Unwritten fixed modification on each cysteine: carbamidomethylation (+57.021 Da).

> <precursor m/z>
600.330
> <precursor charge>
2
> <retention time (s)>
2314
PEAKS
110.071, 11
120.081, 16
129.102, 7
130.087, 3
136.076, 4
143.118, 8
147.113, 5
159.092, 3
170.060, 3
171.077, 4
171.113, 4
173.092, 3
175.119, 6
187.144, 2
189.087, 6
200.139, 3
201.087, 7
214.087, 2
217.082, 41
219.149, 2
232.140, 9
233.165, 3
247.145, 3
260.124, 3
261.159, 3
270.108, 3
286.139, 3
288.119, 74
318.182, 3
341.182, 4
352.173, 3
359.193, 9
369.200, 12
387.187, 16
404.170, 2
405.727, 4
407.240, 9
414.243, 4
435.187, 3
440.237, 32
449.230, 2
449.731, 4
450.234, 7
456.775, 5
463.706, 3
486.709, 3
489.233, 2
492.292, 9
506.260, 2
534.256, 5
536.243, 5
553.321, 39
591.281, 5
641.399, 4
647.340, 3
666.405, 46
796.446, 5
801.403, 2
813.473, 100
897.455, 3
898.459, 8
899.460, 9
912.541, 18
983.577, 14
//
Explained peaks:
y1 +R: 175.119
y2 +G: 232.140
y3 +H: 369.200
y4 +A: 440.237
y5 +L: 553.321
y6 +L: 666.405
y7 +F: 813.473
y7^2: 407.240
y8 +V: 912.541
y8^2: 456.775
y9 +A: 983.577
y9^2: 492.292
b2 +TD: 217.082
b3 +A: 288.119
b4 +V: 387.187
b5 +F: 534.256
b6 +L: 647.340
y3-17: 352.173
y7-17: 796.446
b3-18: 270.108
a2: 189.087
a3: 260.124
a4: 359.193
a5: 506.260
internal-AV-28: 143.118
internal-AV: 171.113
internal-VF-28: 219.149
internal-FL-28: 233.165
internal-VF: 247.145
internal-FL: 261.159
internal-DAV: 286.139
internal-AVF: 318.182
imm(H): 110.071
imm(F): 120.081
Sequence: TDAVFLLAHGR, probability 0.99
Modifications: none | Formula: C54H86N16O15 | Calculated monoisotopic mass: 1198.6459 Da | Explained intensity: 81% | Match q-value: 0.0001 | Protein match: Cyclic nucleotide-binding domain-containing protein (C0Q91_08775, A0A126Y1U2) | Measured neutral mass: 1198.645 Da | Stretches of unproven order: T1-D2

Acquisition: The sample was digested using trypsin. The spectra come from Orbitrap Exploris 480, and fragmentation was by HCD.